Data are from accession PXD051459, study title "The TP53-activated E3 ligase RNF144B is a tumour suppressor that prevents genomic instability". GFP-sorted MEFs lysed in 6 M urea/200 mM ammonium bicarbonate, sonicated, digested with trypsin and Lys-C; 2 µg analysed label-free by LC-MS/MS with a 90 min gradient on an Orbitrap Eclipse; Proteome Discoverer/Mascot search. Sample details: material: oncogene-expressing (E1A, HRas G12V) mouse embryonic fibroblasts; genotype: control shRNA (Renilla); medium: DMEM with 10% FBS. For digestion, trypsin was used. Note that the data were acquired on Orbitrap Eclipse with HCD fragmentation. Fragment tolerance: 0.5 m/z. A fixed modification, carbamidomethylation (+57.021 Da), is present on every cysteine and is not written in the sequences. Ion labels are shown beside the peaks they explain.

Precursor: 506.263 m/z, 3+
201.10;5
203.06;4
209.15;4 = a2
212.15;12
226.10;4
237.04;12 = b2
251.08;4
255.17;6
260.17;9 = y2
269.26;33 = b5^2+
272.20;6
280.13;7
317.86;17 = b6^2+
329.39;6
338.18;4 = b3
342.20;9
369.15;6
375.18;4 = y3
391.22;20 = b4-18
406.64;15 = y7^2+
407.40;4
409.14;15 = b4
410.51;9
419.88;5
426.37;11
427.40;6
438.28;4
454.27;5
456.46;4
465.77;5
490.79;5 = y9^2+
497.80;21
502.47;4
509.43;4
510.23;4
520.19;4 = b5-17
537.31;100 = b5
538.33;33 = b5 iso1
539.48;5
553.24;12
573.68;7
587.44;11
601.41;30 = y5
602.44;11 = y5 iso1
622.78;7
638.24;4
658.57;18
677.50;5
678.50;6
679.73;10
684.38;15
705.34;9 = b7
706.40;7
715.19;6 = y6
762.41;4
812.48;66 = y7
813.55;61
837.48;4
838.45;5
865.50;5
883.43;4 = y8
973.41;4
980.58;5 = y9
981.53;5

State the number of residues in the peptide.
The peptide is 14 residues long.

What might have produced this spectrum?
HVTAQPAPNPEDLK (99%)